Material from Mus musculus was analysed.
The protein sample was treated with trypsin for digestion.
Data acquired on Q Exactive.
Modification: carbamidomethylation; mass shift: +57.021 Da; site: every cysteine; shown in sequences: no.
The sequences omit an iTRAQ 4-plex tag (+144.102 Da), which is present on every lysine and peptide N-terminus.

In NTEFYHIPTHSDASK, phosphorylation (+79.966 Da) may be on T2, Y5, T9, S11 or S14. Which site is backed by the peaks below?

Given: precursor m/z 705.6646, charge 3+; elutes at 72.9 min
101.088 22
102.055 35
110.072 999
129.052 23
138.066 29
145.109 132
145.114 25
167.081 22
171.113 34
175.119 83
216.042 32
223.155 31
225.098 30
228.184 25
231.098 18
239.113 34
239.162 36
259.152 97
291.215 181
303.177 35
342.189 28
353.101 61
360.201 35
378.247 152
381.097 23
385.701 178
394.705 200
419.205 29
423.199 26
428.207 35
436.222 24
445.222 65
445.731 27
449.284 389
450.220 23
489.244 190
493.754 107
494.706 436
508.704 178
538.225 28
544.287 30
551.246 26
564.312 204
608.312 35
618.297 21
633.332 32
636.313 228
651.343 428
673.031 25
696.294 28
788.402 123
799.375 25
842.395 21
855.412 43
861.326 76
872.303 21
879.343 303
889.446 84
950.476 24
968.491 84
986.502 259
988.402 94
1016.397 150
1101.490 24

The signal assigned to b2+ at 360.201, b3+ at 489.244 and b4+ at 636.313 is compatible with Y5 and not with T2. Localization to Y5 is in line with b6++ at 508.704, b5+ at 879.343 and y8+ at 986.502; localization to T9 is not. y5+ at 651.343, b5+ at 879.343 and y8+ at 986.502 will fit Y5 but will not fit S11. The answer is Y5, corresponding to NTEFY(ph)HIPTHSDASK.

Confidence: 99%
Assigned peaks:
  102.055 immonium E
  110.072 immonium H
  145.109 intact tag
  216.042 immonium Y(ph)
  225.098 internal HS
  231.098 internal TE
  239.113 internal TH
  259.152 b1+
  291.215 y1+
  342.189 b2-H2O+
  353.101 internal Y(ph)H-CO
  360.201 b2+
  378.247 y2+
  381.097 internal Y(ph)H
  385.701 y6-H2O++
  394.705 y6++
  423.199 internal PTHS
  436.222 y7-H2O++
  449.284 y3+
  489.244 b3+
  493.754 y8++
  508.704 b6++
  538.225 internal PTHSD
  564.312 y4+
  608.312 a4+
  618.297 b4-H2O+
  633.332 y5-H2O+
  636.313 b4+
  651.343 y5+
  788.402 y6+
  861.326 b5-H2O+
  879.343 b5+
  889.446 y7+
  968.491 y8-H2O+
  986.502 y8+
  988.402 a6+
  1016.397 b6+